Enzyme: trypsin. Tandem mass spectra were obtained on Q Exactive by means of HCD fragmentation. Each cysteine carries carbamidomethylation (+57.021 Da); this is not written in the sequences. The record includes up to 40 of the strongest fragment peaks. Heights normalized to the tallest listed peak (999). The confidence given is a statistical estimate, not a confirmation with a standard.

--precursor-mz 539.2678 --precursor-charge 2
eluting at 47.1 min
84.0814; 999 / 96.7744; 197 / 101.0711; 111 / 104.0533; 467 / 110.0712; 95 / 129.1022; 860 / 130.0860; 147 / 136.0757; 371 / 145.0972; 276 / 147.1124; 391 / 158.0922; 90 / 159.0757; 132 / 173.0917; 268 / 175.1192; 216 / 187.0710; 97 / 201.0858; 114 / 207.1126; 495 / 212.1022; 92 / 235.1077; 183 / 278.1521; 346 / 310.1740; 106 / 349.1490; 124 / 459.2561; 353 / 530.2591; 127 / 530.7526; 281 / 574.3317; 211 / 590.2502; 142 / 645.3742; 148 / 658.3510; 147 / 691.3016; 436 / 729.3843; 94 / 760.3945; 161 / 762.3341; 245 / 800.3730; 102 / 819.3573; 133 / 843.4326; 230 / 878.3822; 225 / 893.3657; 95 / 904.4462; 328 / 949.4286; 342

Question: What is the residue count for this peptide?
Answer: 9 residues in total.

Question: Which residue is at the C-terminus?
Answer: Lysine (K).

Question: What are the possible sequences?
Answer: KADEVQEMK (prob. 0.99)

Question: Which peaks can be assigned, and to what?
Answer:
Imm-K-NH3	84.0814
y1-H2O	129.1022
Imm-M	104.0533
y1	147.1124
y2	278.1521
y8	949.4286
prec-NH3^2	530.7526
y7	878.3822
y1-NH3	130.0860
prec-H2O^2	530.2591
Imm-Q	101.0711
b7	800.3730